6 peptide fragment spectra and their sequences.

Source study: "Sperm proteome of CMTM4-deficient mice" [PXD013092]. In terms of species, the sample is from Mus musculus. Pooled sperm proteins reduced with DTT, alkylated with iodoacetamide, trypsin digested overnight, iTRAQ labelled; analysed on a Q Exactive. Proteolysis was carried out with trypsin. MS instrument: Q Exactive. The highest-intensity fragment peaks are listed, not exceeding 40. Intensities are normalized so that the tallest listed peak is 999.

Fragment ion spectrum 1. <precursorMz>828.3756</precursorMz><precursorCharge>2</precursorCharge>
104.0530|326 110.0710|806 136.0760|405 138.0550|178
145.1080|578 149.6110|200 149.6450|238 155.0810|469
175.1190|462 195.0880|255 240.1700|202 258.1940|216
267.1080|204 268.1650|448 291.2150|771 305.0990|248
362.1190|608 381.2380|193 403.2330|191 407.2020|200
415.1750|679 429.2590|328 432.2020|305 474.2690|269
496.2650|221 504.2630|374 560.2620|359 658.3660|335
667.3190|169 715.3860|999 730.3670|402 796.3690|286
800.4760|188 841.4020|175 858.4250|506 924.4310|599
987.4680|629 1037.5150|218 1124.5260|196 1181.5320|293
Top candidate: (ac)-MMGLGHEQGIGAPC(cam)R - 99%
What each peak is: Imm-M 104.0530 | Imm-H 110.0710 | y(1) 175.1190 | int(GH) 195.0880 | int(HE) 267.1080 | b(2) 305.0990 | b(3) 362.1190 | y(3)-NH3 415.1750 | y(3) 432.2020 | y(5) 560.2620 | y(13)-H2O++ 667.3190 | y(7) 730.3670 | y(8)-NH3 841.4020 | y(8) 858.4250 | y(9) 987.4680 | y(10) 1124.5260

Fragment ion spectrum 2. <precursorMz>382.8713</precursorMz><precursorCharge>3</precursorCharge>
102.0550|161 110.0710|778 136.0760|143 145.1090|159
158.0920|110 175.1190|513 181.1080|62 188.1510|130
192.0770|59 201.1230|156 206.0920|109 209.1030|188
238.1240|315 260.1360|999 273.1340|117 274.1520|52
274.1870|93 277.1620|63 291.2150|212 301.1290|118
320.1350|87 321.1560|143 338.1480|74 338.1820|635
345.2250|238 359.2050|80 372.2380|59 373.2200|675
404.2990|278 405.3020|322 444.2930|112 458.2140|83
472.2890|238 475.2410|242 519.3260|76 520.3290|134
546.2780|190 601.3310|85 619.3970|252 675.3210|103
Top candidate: (itraq4)-DIVEAHYR - 99%
What each peak is: Imm-E 102.0550 | Imm-H 110.0710 | Imm-Y 136.0760 | intact tag 145.1090 | y(1)-NH3 158.0920 | y(1) 175.1190 | int(AH-CO) 181.1080 | int(AH) 209.1030 | y(3)++ 238.1240 | b(1) 260.1360 | int(HY-CO) 273.1340 | int(HY) 301.1290 | int(EAH-H2O) 320.1350 | y(2)-NH3 321.1560 | int(EAH) 338.1480 | y(2) 338.1820 | a(2) 345.2250 | b(2) 373.2200 | a(3) 444.2930 | y(3)-NH3 458.2140 | b(3) 472.2890 | y(3) 475.2410 | y(4) 546.2780 | b(4) 601.3310 | y(5) 675.3210

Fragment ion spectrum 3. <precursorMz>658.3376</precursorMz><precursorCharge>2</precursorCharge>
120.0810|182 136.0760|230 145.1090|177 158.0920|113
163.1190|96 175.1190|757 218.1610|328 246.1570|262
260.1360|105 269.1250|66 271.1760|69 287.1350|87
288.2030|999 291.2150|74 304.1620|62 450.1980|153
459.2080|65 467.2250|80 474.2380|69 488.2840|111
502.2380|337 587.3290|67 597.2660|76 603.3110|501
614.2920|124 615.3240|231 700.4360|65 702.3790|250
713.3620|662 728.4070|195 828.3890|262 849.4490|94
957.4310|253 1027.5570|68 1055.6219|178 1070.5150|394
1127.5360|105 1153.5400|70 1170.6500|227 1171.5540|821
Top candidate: (itraq4)-TLEDVFYER - 99%
What each peak is: Imm-F 120.0810 | Imm-Y 136.0760 | intact tag 145.1090 | y(1)-NH3 158.0920 | y(1) 175.1190 | a(1) 218.1610 | b(1) 246.1570 | y(2)-NH3 287.1350 | y(2) 304.1620 | y(3)-NH3 450.1980 | y(3) 467.2250 | b(3) 488.2840 | y(4)-NH3 597.2660 | b(4) 603.3110 | y(4) 614.2920 | b(5) 702.3790 | y(5) 713.3620 | y(6) 828.3890 | b(6) 849.4490 | y(7) 957.4310 | y(8) 1070.5150

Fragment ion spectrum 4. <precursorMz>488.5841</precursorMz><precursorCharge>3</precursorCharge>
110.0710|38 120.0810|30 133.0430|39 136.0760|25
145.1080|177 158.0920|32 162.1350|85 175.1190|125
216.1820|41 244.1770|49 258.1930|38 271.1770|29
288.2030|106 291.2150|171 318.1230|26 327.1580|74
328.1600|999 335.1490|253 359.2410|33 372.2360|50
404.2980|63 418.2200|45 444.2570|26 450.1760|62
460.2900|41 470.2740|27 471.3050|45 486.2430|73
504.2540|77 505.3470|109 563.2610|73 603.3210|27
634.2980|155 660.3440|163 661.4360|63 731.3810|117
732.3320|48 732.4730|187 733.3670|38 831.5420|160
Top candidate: (itraq4)-NSGTVGAVALDC(cam)R - 99%
What each peak is: Imm-C(cam) 133.0430 | intact tag 145.1080 | y(1)-NH3 158.0920 | y(1) 175.1190 | y(2)-NH3 318.1230 | y(2) 335.1490 | y(3) 450.1760 | b(4)-H2O 486.2430 | b(4) 504.2540 | y(4) 563.2610 | b(5) 603.3210 | y(5) 634.2980 | b(6) 660.3440 | b(7) 731.3810 | y(6) 733.3670

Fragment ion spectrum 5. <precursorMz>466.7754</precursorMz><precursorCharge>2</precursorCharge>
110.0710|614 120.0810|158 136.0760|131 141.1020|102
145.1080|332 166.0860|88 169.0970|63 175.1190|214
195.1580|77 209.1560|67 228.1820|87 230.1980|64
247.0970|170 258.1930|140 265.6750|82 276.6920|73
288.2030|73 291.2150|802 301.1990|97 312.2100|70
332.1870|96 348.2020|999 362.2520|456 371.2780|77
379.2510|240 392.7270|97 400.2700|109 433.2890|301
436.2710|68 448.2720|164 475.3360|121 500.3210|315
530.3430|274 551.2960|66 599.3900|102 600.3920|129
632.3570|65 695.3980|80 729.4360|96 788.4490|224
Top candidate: (itraq4)-GVVMLNR - 90%
What each peak is: intact tag 145.1080 | y(1) 175.1190 | b(2) 301.1990 | b(3) 400.2700 | y(5) 632.3570

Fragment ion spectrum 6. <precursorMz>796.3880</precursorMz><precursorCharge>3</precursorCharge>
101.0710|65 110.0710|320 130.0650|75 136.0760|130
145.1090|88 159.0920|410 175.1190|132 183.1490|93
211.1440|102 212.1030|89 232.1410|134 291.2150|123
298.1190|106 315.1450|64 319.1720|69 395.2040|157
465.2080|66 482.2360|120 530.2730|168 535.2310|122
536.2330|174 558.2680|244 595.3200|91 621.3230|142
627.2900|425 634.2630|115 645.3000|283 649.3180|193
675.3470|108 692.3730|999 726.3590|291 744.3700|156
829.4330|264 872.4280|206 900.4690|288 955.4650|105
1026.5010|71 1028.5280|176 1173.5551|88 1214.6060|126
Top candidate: (itraq4)-SYYSVQTAEWQAHPLYGSR - 99%
What each peak is: Imm-Q 101.0710 | Imm-H 110.0710 | Imm-Y 136.0760 | intact tag 145.1090 | Imm-W 159.0920 | y(1) 175.1190 | int(PL-CO) 183.1490 | int(PL) 211.1440 | b(1) 232.1410 | int(WQ) 315.1450 | y(3) 319.1720 | b(2) 395.2040 | y(4)-NH3 465.2080 | y(4) 482.2360 | a(3) 530.2730 | b(3) 558.2680 | y(5) 595.3200 | b(4)-H2O 627.2900 | b(4) 645.3000 | y(6)-NH3 675.3470 | y(6) 692.3730 | b(5)-H2O 726.3590 | b(5) 744.3700 | y(7) 829.4330 | b(6) 872.4280 | y(8) 900.4690 | b(7)-H2O 955.4650 | b(8)-H2O 1026.5010 | y(9) 1028.5280 | b(9) 1173.5551 | y(10) 1214.6060